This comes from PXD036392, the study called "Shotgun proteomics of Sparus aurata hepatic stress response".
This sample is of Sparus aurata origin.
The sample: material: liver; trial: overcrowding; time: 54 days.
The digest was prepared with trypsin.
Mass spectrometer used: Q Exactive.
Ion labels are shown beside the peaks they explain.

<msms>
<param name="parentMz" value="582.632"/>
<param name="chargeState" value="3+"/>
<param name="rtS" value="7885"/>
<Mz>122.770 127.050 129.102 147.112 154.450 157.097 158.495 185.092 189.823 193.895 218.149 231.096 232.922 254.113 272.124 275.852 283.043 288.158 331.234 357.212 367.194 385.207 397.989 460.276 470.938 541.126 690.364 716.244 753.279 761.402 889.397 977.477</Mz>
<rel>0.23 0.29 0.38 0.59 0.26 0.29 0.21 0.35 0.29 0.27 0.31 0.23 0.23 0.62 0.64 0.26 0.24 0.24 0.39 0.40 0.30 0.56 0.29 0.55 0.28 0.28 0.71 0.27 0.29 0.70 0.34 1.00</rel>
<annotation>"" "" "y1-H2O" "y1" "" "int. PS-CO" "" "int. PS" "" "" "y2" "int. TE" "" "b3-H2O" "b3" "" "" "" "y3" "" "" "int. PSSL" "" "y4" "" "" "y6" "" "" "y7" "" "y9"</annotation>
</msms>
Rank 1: GDVPSSLLSEATEELAK
Confidence: firm, 99%
Not ruled out: none
Protein: Macrophage migration inhibitory factor (MIF, A0A671UYP2)
Position in protein: 13-29
Stretches of unproven order: G1-V3, P4-L8, S9-E10, T12-E13